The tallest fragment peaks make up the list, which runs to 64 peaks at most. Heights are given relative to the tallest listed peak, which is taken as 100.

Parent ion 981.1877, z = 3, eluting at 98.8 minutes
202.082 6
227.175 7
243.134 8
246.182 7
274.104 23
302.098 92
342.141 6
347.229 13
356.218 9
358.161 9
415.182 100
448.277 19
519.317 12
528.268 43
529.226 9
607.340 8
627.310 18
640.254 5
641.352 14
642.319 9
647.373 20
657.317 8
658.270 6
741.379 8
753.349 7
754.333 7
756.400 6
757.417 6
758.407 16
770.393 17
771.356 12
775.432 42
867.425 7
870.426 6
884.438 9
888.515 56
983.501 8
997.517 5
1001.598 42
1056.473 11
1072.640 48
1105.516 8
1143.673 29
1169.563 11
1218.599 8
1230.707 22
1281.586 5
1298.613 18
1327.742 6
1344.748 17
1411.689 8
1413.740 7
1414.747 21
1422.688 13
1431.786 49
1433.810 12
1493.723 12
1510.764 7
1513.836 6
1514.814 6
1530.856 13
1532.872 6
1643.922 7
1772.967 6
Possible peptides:
* (+57.02)-DELILEGNDIELVSNSAALIQQATTVK (0.45)
* DE(+57.02)LILEGNDIELVSNSAALIQQATTVK (0.20)
* D(+57.02)ELILEGNDIELVSNSAALIQQATTVK (0.10)
The peaks do not settle the modification site.
Measured neutral mass: 2940.541 Da
Ions assigned (first sequence): 246.182 -> y2 | 347.229 -> y3 | 448.277 -> y4 | 519.317 -> y5 | 647.373 -> y6 | 775.432 -> y7 | 888.515 -> y8 | 1001.598 -> y9 | 1072.640 -> y10 | 1143.673 -> y11 | 1230.707 -> y12 | 1344.748 -> y13 | 1431.786 -> y14 | 1530.856 -> y15 | 1643.922 -> y16 | 1772.967 -> y17 | 302.098 -> b2 | 415.182 -> b3 | 528.268 -> b4 | 641.352 -> b5 | 770.393 -> b6 | 1169.563 -> b10 | 1298.613 -> b11 | 1411.689 -> b12 | 1510.764 -> b13 | 757.417 -> y7-H2O | 758.407 -> y7-NH3 | 607.340 -> y12-NH3^2 | 1414.747 -> y14-NH3 | 1513.836 -> y15-NH3 | 1281.586 -> b11-NH3 | 274.104 -> a2 | 202.082 -> internal SN | 227.175 -> internal LI | 243.134 -> internal EL | 356.218 -> internal ELI | 358.161 -> internal DIE

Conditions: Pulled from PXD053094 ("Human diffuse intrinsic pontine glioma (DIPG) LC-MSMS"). The sample is from Homo sapiens. Recorded for this sample: material: anti-Flag immunoprecipitate from whole-cell lysate; extract: Flag affinity pull-down, SDS-PAGE gel bands. Proteolysis: trypsin. Mass spectrometer: Q Exactive HF. Fragmentation method: HCD.